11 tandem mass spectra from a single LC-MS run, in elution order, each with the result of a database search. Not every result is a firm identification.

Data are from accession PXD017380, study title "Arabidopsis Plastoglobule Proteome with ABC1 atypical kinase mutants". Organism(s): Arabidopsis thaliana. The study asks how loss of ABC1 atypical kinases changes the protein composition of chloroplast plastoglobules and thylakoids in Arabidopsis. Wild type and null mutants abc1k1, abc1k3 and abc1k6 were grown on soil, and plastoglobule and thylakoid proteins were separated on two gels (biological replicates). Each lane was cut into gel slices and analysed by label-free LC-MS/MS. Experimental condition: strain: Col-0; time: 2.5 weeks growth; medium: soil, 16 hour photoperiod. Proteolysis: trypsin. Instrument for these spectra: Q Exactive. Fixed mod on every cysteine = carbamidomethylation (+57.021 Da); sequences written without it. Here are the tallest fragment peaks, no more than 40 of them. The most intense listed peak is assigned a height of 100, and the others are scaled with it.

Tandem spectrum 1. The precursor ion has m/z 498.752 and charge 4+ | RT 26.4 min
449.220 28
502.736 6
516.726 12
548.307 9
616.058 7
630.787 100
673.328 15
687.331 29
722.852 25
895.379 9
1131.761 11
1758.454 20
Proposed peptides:
- RSYSGNETHLDLAVASGSK: 0.90
Explained intensity: 68%
Peak annotations: {"548.307": "y6+", "895.379": "b8+", "516.726": "b9++", "630.787": "b11++", "687.331": "b12++", "722.852": "b13++"}

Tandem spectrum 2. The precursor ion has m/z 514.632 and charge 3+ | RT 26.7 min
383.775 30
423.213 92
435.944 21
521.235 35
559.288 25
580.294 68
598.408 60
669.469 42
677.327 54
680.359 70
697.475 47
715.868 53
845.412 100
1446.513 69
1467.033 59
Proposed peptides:
- RISLKVPAGVDSGSR: 0.90
Explained intensity: 47%
Peak annotations: {"521.235": "y5+", "677.327": "y7+", "845.412": "y9+", "423.213": "y9++", "598.408": "b5+", "697.475": "b6+"}

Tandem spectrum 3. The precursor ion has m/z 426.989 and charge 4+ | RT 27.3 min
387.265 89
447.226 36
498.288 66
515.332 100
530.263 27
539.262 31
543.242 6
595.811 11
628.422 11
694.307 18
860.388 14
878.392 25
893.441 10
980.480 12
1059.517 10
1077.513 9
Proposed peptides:
- AKTSFKDDPSLQIVR: 0.90
Explained intensity: 70%
Peak annotations: {"387.265": "y3+", "515.332": "y4+", "628.422": "y5+", "893.441": "b8+", "447.226": "b8++", "1077.513": "b10+", "539.262": "b10++", "595.811": "b11++", "1059.517": "b10-H2O+", "530.263": "b10-H2O++"}

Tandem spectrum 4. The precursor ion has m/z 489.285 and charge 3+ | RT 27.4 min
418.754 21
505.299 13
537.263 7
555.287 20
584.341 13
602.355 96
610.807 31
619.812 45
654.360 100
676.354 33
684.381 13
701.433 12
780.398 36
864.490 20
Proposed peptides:
- ITREPGPLPGISTK: 0.60
Peak annotations: {"505.299": "y5+", "602.355": "y6+", "654.360": "b6+", "864.490": "b8+", "584.341": "y6-H2O+"}

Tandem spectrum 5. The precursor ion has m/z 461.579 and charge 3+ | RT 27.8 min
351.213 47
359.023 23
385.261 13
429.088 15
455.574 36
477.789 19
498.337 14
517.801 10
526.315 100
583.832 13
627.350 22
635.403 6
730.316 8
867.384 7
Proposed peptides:
- ESDPYRHLLPR: 0.99
Explained intensity: 89%
Peak annotations: {"385.261": "y3+", "498.337": "y4+", "635.403": "y5+", "477.789": "y7++", "526.315": "y8++", "351.213": "y8+++", "583.832": "y9++", "627.350": "y10++", "517.801": "y8-NH3++", "730.316": "b6-H2O+", "867.384": "b7-H2O+", "455.574": "p-H2O+++"}

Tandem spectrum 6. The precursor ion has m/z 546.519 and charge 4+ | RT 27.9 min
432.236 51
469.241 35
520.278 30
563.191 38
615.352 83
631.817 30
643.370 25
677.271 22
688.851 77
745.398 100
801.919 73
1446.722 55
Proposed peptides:
- QCYELLNKEENFPNKEK: 0.90
Explained intensity: 68%
Peak annotations: {"615.352": "y5+", "631.817": "y10++", "688.851": "y11++", "745.398": "y12++", "801.919": "y13++", "563.191": "b4-H2O+", "677.271": "b5-NH3+"}

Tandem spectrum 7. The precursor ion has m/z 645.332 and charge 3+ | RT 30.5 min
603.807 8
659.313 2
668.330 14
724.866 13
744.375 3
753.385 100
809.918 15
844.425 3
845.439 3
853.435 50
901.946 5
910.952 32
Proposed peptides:
- LDSIGLENTEANRQAFR: 0.90
Explained intensity: 100%
Peak annotations: {"603.807": "y10++", "668.330": "y11++", "724.866": "y12++", "753.385": "y13++", "809.918": "y14++", "853.435": "y15++", "910.952": "y16++", "845.439": "y7-NH3+", "659.313": "y11-H2O++", "744.375": "y13-H2O++", "844.425": "y15-H2O++", "901.946": "y16-H2O++"}

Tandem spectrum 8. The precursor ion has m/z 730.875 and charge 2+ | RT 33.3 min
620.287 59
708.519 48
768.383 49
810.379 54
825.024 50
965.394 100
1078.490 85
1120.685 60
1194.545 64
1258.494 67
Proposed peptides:
- GLVLLNCAGGMNNK: 0.60
Peak annotations: {"620.287": "y6+", "965.394": "y9+", "1078.490": "y10+"}

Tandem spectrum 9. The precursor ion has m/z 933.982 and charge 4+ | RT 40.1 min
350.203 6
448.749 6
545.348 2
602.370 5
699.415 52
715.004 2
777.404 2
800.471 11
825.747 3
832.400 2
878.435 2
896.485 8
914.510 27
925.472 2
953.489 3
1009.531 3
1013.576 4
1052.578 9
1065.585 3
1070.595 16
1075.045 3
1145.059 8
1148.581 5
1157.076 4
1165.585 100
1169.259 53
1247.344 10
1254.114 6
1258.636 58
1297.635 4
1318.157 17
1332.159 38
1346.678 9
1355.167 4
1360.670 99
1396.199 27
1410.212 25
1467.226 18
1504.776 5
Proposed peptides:
- LNPTPRPTTSPYLEGRWSFEWFGVNTPGSLAVR: 0.90
Explained intensity: 82%
Peak annotations: {"545.348": "y5+", "602.370": "y6+", "699.415": "y7+", "800.471": "y8+", "914.510": "y9+", "1013.576": "y10+", "1070.595": "y11+", "1169.259": "y31+++", "1065.585": "b10+", "1165.585": "b20++", "777.404": "b20+++", "1258.636": "b21++", "1332.159": "b22++", "1360.670": "b23++", "1410.212": "b24++", "1467.226": "b25++", "896.485": "y9-H2O+", "448.749": "y9-H2O++", "1052.578": "y11-H2O+", "1075.045": "y19-NH3++", "1157.076": "b20-NH3++"}

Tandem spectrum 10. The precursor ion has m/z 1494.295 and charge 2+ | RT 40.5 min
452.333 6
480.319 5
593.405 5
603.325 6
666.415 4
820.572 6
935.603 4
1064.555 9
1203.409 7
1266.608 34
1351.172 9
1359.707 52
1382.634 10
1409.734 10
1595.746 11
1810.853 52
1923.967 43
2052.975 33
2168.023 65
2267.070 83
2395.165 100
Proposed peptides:
- GIVPLIKVDEISQTIDSDNFTVQNSVR: 0.90
Explained intensity: 93%
Peak annotations: {"603.325": "y5+", "1064.555": "y9+", "1266.608": "y11+", "1595.746": "y14+", "1810.853": "y16+", "1923.967": "y17+", "2052.975": "y18+", "2168.023": "y19+", "2267.070": "y20+", "2395.165": "y21+", "1359.707": "y24++", "480.319": "b5+", "593.405": "b6+", "820.572": "b8+", "935.603": "b9+", "1351.172": "y24-NH3++"}

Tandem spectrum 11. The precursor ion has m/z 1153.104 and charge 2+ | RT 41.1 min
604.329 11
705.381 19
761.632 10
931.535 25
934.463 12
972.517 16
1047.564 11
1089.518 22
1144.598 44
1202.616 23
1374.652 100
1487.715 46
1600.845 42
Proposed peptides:
- GLSASSETRAEIGDLITQLESK: 0.90
Explained intensity: 87%
Peak annotations: {"604.329": "y5+", "705.381": "y6+", "931.535": "y8+", "1089.518": "b11+", "1202.616": "b12+", "1374.652": "b14+", "1487.715": "b15+", "1600.845": "b16+", "1144.598": "p-NH3++"}